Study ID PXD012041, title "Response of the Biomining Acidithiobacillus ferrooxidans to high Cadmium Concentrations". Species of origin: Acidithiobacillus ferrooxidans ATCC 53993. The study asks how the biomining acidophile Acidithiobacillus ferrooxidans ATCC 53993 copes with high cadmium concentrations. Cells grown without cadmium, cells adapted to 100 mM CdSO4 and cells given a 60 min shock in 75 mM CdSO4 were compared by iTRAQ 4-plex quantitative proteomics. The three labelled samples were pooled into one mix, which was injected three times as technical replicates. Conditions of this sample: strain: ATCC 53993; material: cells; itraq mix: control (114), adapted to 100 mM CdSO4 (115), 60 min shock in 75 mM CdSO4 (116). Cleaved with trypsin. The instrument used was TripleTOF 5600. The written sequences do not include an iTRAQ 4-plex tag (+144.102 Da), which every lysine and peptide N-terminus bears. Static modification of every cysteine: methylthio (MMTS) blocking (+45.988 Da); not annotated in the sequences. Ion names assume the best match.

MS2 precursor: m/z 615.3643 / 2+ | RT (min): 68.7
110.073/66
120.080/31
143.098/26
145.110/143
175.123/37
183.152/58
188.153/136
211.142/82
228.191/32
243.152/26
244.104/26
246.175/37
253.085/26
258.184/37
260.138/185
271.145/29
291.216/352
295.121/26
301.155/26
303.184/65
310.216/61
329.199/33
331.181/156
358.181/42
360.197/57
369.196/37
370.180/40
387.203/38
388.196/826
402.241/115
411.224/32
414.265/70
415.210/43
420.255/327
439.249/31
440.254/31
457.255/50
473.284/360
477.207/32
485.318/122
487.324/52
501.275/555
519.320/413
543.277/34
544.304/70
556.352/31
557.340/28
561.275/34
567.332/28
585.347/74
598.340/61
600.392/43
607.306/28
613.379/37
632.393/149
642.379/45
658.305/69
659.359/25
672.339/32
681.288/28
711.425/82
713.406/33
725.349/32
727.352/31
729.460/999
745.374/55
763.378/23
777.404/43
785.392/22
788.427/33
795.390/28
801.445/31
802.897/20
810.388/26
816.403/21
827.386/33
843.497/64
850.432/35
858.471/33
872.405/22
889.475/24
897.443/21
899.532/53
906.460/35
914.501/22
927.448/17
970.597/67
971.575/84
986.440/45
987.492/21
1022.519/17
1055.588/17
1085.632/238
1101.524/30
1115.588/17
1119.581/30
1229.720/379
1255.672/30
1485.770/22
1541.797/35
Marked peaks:
mz,ion
729.460,y5
388.196,b3
501.275,b4
519.320,y3
473.284,a4
291.216,y1
420.255,y2
260.138,b1
145.110,cleaved tag
402.241,y2-H2O
211.142,int IP
711.425,b6
970.597,y8
303.184,a2
598.340,b5
360.197,a3
370.180,b3-H2O
Match: DAGIPIVEK
Confidence: 99%
Mods: only the fixed ones; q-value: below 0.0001; Taxon: Acidithiobacillus ferrooxidans; Measured neutral mass: 1228.714 Da